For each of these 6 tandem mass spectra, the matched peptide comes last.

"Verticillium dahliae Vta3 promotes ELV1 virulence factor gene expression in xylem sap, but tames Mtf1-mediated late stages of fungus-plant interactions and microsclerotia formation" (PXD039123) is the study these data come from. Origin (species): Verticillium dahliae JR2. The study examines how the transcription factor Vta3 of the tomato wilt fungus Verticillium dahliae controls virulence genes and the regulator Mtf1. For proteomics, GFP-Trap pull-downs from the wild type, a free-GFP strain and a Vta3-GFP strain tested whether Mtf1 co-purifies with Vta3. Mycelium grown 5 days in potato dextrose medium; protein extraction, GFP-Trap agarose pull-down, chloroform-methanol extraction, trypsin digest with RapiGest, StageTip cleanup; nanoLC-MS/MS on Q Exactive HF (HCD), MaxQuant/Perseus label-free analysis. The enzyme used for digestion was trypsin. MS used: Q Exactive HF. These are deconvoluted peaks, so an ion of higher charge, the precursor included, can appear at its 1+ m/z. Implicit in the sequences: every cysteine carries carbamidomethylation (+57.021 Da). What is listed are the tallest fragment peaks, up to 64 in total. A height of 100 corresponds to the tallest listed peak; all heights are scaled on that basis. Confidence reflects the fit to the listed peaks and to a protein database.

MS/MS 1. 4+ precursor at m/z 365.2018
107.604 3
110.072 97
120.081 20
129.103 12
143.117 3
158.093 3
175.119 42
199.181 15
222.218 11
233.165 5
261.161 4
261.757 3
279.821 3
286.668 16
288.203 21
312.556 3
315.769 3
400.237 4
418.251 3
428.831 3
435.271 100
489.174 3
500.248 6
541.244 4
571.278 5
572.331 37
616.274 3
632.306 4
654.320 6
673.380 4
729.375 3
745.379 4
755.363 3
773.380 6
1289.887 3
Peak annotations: 435.271 y3; 110.072 imm(H); 175.119 y1; 572.331 y4; 288.203 y2; 120.081 imm(F); 286.668 y4++; 199.181 a2; 500.248 int. IDRD; 233.165 int. FL-CO; 673.380 y5; 261.161 int. FL; 158.093 y1-NH3
Best match: IIDRDATTHFLR (90%)

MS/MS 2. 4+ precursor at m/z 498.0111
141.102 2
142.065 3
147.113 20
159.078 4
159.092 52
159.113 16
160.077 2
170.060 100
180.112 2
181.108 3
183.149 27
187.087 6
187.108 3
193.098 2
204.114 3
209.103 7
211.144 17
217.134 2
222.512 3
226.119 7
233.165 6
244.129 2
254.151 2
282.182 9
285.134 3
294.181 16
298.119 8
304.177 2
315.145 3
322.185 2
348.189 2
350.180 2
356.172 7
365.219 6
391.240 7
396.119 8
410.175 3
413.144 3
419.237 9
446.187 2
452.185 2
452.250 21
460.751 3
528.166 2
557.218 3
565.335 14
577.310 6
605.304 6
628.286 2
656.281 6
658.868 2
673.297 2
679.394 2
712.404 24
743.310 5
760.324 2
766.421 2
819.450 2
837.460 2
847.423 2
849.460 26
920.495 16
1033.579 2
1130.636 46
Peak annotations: 159.092 imm(W); 1130.636 y10; 183.149 int. PL-CO; 849.460 y7; 712.404 y6; 452.250 y4; 147.113 y1; 211.144 int. PL; 294.181 y2; 920.495 y8; 159.113 int. SV-CO; 565.335 y5; 419.237 int. PLAH; 282.182 int. PLA; 298.119 b2-NH3; 209.103 int. AH; 356.172 int. AHF; 365.219 y3; 159.078 int. SA; 285.134 int. HF; 315.145 b2; 187.108 int. SV; 460.751 y8++; 413.144 b3-NH3; 181.108 int. AH-CO; 1033.579 y9; 528.166 b4-NH3; 348.189 y3-NH3; 446.187 int. DDKS; 679.394 int. PLAHFI; 658.868 y12++; 244.129 int. DK; 673.297 b5; 322.185 int. LAH; 760.324 b6
Best match: WQDDKSVPLAHFISAFK (99%)

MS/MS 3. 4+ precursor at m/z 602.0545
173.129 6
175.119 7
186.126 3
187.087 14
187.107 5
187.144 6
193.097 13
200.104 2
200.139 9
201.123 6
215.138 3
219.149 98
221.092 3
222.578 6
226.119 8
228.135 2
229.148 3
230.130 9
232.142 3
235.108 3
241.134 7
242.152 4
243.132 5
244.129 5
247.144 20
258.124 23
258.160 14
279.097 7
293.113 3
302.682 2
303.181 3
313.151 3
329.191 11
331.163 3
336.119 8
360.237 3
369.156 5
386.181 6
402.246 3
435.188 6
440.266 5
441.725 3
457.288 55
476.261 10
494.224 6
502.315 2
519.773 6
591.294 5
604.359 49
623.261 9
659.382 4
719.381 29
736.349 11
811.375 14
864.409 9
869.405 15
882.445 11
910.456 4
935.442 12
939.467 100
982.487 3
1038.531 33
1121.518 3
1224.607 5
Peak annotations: 939.467 y8; 219.149 a2; 457.288 y4; 604.359 y5; 1038.531 y9; 719.381 y6; 258.124 int. AW; 247.144 b2; 869.405 b7; 193.097 int. GY-CO; 882.445 y7; 230.130 int. AW-CO; 336.119 int. GYD; 279.097 int. YD; 386.181 int. QAW; 494.224 int. SDKY; 519.773 y9++; 435.188 int. VGYD; 244.129 int. DK; 591.294 b10++; 1224.607 y10; 440.266 y4-NH3; 187.107 int. VS; 243.132 int. EI; 242.152 int. IQ; 229.148 y4++; 1121.518 b19-NH3++; 221.092 int. GY; 215.138 int. EI-CO; 360.237 y3; 313.151 int. SDK-H2O; 293.113 int. YE; 331.163 int. SDK; 441.725 y7++; 982.487 b8; 302.682 y5++; 200.104 int. QA
Best match: FVSDKYEIQAWVGYDFPGRK (99%)

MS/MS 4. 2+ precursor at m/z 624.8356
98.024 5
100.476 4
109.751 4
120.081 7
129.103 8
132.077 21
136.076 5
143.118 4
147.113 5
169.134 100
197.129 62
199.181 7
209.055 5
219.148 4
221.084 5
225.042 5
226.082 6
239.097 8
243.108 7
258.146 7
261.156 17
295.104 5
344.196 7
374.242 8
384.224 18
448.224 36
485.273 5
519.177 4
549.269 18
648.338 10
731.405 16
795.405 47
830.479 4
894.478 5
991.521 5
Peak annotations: 795.405 y7; 448.224 y4; 549.269 y5; 384.224 y4-CH4SO; 731.405 y7-CH4SO; 648.338 y6; 129.103 y1-H2O; 344.196 int. PVF; 120.081 imm(F); 258.146 b3; 147.113 y1; 991.521 y9; 894.478 y8; 485.273 y5-CH4SO; 830.479 y8-CH4SO
Best match: SGIPVFVTPM[Oxidation]GK (99%)

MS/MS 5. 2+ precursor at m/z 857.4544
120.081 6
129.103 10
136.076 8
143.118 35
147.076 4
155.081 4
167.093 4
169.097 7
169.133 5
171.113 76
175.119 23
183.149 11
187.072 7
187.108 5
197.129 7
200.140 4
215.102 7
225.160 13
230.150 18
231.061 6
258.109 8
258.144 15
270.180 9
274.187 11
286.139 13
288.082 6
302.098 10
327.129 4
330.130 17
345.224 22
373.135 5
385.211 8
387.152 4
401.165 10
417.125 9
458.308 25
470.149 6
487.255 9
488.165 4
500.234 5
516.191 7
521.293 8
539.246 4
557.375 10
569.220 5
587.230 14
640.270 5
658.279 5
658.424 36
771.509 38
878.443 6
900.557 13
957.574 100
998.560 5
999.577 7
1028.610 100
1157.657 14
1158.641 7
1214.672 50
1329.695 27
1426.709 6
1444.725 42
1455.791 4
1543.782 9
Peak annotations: 957.574 y9; 1028.610 y10; 171.113 b2; 1214.672 y12; 1444.725 y14; 771.509 y7; 658.424 y6; 143.118 a2; 1329.695 y13; 458.308 y4; 175.119 y1; 345.224 y3; 330.130 int. VDD; 1157.657 y11; 286.139 int. AVD; 900.557 y8; 274.187 y2; 302.098 int. DGE; 557.375 y5; 401.165 int. AVDD; 270.180 b3; 1543.782 y15; 417.125 int. DDGE; 258.109 int. GEA; 385.211 b4; 215.102 int. VD; 187.072 int. GE; 288.082 int. DDG; 231.061 int. DD; 1426.709 y14-H2O; 373.135 int. DGEA; 500.234 b5; 187.108 int. VD-CO; 539.246 b6-H2O; 387.152 int. VDDG
Best match: VAVDDGEAGEITVLAVR (99%)

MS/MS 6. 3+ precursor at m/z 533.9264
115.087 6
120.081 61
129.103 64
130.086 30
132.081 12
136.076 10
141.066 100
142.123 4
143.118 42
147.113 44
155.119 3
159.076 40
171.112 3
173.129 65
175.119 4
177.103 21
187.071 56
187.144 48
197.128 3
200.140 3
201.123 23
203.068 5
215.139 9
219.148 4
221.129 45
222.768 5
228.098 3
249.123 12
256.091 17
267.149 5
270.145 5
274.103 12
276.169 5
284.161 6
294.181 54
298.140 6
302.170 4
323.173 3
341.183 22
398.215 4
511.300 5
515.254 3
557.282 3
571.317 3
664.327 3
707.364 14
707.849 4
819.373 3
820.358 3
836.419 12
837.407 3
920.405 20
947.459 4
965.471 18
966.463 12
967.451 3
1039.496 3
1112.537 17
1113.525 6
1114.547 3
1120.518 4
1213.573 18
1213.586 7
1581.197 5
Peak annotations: 129.103 y1-H2O; 120.081 imm(F); 187.071 b2; 294.181 y2; 147.113 y1; 159.076 a2; 130.086 y1-NH3; 965.471 y7; 1112.537 y8; 256.091 b3-H2O; 274.103 b3; 836.419 y6; 1213.586 y9; 284.161 int. SLT-H2O; 276.169 y2-H2O; 302.170 int. SLT; 947.459 y7-H2O
Best match: ADSLTFEERQEFK (99%)